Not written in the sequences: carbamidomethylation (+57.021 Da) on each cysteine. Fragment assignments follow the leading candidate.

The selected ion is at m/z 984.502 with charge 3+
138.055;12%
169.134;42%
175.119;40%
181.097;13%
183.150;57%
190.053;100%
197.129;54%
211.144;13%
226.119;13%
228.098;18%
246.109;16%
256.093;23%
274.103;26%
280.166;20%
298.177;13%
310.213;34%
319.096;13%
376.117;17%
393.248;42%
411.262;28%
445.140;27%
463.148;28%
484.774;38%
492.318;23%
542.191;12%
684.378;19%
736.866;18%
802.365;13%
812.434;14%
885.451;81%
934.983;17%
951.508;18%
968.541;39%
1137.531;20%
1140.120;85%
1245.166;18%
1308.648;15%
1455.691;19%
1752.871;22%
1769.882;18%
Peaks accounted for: y1 at 175.119, y8 at 684.378, y10 at 968.541, y10^2+ at 484.774, y14^2+ at 736.866, y17 at 1769.882, y17^2+ at 885.451, y18^2+ at 934.983, y22^2+ at 1140.120, b1 at 190.053, b2 at 319.096, b3 at 376.117, b4 at 463.148, y10-17 at 951.508, y14-17 at 1455.691, y17-17 at 1752.871, b4-18 at 445.140, b5-18 at 542.191, int PV-28 at 169.134, int PI-28 at 183.150, int PV at 197.129, int PI at 211.144, int PAG at 226.119, int EGS-18 at 256.093, int EGS at 274.103, int SPI-18 at 280.166, int SPI at 298.177, int IPV at 310.213, int PVLT at 411.262
Putative IDs:
#1 (+42.01)-M(+15.99)EGSPIPVLTVPTVPYEDQRPAGGGGLR	probable
Modifications: acetylation on the N-terminus and oxidation on M1; Calculated monoisotopic mass: 2950.4859 Da; Explained intensity: 82%; Bonds covered: 11 of 27; Source protein: Phosphoglucomutase 5 (PGM5, A0ABI7ZEQ0); Protein positions: 1-28; Protein's organism: Felis catus

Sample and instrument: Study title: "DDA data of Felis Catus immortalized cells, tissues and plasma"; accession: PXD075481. Organism: Felis catus. Conditions of this sample: material: brain tissue; health: healthy. Digestion was done with trypsin. The instrument was Q Exactive HF, and the fragmentation method was HCD.